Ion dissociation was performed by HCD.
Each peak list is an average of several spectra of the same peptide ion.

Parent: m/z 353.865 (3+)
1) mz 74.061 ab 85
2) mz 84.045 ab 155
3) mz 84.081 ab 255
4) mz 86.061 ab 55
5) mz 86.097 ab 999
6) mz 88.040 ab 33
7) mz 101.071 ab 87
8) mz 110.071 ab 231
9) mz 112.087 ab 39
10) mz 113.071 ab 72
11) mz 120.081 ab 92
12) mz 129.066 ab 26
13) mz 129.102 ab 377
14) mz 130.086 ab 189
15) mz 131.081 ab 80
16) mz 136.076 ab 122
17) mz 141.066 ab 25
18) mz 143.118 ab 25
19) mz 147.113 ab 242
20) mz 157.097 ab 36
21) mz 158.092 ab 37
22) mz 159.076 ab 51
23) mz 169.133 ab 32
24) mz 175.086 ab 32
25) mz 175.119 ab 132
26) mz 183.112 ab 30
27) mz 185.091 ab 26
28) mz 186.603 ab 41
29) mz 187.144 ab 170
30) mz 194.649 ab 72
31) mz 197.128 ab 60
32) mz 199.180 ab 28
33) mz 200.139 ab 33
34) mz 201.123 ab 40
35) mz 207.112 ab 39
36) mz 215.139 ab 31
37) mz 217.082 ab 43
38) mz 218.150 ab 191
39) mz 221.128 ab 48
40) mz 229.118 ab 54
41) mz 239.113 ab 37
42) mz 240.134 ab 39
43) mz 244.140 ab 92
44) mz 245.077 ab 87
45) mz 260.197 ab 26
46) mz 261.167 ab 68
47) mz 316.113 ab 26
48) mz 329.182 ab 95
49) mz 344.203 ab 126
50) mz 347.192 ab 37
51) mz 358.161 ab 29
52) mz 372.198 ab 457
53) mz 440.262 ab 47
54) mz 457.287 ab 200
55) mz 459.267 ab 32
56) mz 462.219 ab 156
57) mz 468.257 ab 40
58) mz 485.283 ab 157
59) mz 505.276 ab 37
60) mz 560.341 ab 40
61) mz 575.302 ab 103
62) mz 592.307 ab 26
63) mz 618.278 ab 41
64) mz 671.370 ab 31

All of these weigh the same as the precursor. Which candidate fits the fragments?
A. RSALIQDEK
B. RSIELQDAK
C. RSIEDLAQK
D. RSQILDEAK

Result: D, RSQILDEAK.

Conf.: near certain, 99%
Peak annotations:
  74.061 y_1++
  84.045 Imm-E-H2O
  84.081 Imm-K-NH3
  86.097 Imm-L/I
  88.040 Imm-D
  101.071 Imm-Q
  112.087 Imm-R-NH3
  129.102 y_1-H2O
  130.086 y_1-NH3
  147.113 y_1
  186.603 b_3++
  200.139 y_2-H2O
  201.123 y_2-NH3
  217.082 int(DE-CO)
  218.150 y_2
  229.118 int(LD)
  244.140 b_2
  245.077 int(DE)
  316.113 int(DEA)
  329.182 y_3-H2O
  344.203 a_3
  347.192 y_3
  358.161 int(LDE)
  372.198 b_3
  457.287 a_4
  462.219 y_4
  468.257 b_4-NH3
  485.283 b_4
  575.302 y_5